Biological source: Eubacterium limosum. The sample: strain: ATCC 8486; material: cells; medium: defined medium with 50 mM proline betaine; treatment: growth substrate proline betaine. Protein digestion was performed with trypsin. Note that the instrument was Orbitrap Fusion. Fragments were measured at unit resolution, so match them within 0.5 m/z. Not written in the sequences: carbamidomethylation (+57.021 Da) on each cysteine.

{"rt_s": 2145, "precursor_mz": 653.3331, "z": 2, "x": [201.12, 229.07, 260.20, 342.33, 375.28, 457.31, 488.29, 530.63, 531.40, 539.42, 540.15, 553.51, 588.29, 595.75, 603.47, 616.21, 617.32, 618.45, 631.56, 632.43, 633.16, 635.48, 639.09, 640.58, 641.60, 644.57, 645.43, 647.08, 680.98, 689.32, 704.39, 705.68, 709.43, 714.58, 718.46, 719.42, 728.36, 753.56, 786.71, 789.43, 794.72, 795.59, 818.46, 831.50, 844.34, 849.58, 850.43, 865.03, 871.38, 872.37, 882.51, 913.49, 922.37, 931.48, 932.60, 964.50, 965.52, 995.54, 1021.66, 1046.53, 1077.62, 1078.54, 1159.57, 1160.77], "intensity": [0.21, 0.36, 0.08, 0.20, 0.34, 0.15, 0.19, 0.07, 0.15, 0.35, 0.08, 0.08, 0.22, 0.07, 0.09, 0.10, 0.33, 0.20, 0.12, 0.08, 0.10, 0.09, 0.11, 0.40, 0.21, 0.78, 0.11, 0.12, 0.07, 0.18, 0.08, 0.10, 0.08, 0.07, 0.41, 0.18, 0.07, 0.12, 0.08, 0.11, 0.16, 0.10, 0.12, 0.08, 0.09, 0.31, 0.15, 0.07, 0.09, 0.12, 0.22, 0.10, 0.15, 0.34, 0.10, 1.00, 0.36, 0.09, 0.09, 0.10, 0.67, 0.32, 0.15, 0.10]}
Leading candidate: DLLDMTEIDLK (very high, 99%)
Modifications: none
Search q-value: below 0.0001
Taxon: Eubacterium limosum
Order not fixed by the main ion series: none
Fragment assignments: 260.20 -> y2, 375.28 -> y3, 488.29 -> y4, 617.32 -> y5, 718.46 -> y6, 849.58 -> y7, 964.50 -> y8, 1077.62 -> y9, 539.42 -> y9 2+, 595.75 -> y10 2+, 229.07 -> b2, 342.33 -> b3, 457.31 -> b4, 588.29 -> b5, 689.32 -> b6, 818.46 -> b7, 931.48 -> b8, 1046.53 -> b9, 1159.57 -> b10, 831.50 -> y7-H2O, 913.49 -> b8-H2O, 201.12 -> a2, 644.57 -> parent-H2O 2+, 719.42 -> y6 isotope, 850.43 -> y7 isotope, 932.60 -> b8 isotope, 965.52 -> y8 isotope, 1078.54 -> y9 isotope